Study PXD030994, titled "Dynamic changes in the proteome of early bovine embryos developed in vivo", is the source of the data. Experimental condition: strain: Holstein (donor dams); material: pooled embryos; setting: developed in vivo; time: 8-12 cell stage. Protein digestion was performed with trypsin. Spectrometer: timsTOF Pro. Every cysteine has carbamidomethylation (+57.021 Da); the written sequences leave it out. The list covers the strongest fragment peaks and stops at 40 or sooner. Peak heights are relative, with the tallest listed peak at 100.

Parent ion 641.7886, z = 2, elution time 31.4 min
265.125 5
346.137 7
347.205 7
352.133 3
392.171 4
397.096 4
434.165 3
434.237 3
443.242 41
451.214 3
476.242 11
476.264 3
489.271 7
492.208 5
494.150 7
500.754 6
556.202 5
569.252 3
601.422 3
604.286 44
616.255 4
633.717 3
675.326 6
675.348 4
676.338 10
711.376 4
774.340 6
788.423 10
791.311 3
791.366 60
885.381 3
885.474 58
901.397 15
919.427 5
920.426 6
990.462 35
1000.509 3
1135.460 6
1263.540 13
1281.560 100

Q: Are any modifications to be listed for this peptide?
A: No reportable modification.

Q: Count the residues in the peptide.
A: Its length is 10 residues.

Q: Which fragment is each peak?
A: 346.137 -> b3-H2O; 347.205 -> y3; 451.214 -> y7-H2O++; 476.242 -> y4; 492.208 -> b4; 774.340 -> y6-NH3; 791.366 -> y6; 919.427 -> y7; 990.462 -> y8

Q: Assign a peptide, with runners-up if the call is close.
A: EYAQWEEATR
Match probability: 0.99

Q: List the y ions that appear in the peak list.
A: y3, y4, y6, y7 and y8.

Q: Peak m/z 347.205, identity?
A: The ion y3 accounts for m/z 347.205: the last 3 residues (ATR), charge 1+.